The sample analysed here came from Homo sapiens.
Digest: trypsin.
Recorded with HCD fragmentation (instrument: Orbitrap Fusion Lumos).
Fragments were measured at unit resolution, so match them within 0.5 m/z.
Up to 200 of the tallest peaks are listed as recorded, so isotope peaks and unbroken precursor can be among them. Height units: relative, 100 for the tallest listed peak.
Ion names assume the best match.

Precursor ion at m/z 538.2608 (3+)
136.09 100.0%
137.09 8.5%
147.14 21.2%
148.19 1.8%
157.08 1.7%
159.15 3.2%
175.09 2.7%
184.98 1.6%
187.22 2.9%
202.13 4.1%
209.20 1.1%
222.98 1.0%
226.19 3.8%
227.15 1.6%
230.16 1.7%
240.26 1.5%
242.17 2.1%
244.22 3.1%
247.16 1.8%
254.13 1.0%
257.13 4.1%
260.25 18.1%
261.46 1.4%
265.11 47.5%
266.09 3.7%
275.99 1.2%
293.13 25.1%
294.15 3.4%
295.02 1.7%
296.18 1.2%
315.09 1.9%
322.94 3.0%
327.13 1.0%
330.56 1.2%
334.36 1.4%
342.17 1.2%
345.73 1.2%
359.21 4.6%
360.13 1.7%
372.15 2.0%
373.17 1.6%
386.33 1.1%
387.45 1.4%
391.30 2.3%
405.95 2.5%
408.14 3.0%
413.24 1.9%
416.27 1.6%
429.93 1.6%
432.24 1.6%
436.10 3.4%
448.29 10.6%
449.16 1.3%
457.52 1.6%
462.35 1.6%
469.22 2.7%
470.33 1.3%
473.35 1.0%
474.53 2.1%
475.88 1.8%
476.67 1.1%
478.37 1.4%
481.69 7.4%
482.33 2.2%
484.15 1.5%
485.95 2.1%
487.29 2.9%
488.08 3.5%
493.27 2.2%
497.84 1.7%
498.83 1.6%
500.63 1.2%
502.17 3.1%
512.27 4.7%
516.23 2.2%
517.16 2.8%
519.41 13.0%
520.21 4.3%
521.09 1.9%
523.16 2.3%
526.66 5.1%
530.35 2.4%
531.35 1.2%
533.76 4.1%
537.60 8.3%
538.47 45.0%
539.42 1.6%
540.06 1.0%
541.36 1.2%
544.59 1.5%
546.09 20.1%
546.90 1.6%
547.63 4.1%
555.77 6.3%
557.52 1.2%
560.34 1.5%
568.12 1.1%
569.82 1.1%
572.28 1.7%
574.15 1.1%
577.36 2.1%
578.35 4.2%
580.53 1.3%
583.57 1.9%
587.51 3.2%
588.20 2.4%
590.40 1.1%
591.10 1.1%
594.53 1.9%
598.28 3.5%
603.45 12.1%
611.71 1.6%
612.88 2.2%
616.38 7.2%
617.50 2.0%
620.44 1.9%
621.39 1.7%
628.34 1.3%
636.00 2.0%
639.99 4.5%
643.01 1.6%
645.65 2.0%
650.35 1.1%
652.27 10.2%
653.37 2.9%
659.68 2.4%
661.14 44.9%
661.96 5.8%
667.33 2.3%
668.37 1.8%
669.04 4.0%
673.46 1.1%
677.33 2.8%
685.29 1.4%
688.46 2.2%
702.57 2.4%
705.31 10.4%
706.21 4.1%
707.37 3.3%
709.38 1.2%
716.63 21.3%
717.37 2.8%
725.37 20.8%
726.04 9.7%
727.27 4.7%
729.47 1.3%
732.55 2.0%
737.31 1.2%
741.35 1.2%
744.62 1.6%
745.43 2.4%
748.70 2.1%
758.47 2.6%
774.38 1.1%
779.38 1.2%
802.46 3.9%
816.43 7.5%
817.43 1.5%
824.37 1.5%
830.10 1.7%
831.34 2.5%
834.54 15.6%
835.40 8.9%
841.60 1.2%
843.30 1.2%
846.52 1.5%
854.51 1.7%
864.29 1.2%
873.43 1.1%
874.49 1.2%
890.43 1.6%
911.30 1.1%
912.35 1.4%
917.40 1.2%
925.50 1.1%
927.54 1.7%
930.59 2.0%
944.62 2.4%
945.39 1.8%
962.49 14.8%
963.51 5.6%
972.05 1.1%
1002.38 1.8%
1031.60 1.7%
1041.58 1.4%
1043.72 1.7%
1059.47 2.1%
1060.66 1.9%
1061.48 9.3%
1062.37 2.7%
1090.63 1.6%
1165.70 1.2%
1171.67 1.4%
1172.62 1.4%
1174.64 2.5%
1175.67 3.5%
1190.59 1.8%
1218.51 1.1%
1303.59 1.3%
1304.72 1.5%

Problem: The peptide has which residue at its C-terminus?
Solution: Lysine, symbol K.

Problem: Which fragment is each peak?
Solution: 147.14 y1, 260.25 y2, 391.30 y3, 448.29 y4, 519.41 y5, 705.31 y6, 834.54 y7, 962.49 y8, 546.09 y9 2+, 661.14 y11 2+, 293.13 b2, 408.14 b3, 523.16 b4, 677.33 b11 2+, 242.17 y2-H2O, 716.63 y12-H2O 2+, 265.11 a2, 603.45 y10 2+ or b10-NH3 2+, 652.27 y11-NH3 2+ or y11-H2O 2+, 136.09 immonium Y, 159.15 immonium W, 449.16 y4 M+1, 520.21 y5 M+1, 706.21 y6 M+1, 835.40 y7 M+1, 963.51 y8 M+1

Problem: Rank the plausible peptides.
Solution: YEDDKKEWAGMLK
ID confidence: very high
Could also be: none

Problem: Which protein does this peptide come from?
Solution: Kelch-like protein 41 (KLHL41, O60662), residues 571 to 583.

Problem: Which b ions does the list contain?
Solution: b2, b3, b4 and b11.